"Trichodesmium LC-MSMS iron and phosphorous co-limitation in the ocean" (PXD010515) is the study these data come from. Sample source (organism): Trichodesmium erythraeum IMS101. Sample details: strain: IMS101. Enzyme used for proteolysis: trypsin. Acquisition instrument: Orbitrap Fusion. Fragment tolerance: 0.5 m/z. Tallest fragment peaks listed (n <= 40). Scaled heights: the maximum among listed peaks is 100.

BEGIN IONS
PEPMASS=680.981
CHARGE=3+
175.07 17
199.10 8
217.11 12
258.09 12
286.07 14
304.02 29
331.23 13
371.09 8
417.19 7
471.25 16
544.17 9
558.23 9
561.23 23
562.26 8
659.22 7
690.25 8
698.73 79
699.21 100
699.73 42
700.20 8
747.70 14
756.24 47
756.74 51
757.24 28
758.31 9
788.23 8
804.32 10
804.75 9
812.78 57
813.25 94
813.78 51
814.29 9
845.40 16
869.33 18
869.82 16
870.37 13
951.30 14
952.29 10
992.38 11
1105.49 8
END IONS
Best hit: GDMIIDGGNSLYEDTERR
Estimated confidence: very likely
Intensity explained: 47%
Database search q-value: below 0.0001
Organism: Trichodesmium erythraeum
Observed mass: 2039.921 Da
Residues whose order the peaks leave open: D2-M3, G7-D14, T15-E16
Peak assignments: 175.07 is y1+; 331.23 is y2+; 561.23 is y4+; 699.21 is y12++; 756.74 is y13++; 813.25 is y14++; 869.33 is y15++; 992.38 is y17++; 304.02 is b3+; 417.19 is b4+; 544.17 is y4-NH3+; 659.22 is y5-NH3+; 788.23 is y6-NH3+; 951.30 is y7-NH3+; 286.07 is b3-H2O+; 562.26 is y4+ 13C; 952.29 is y7-NH3+ 13C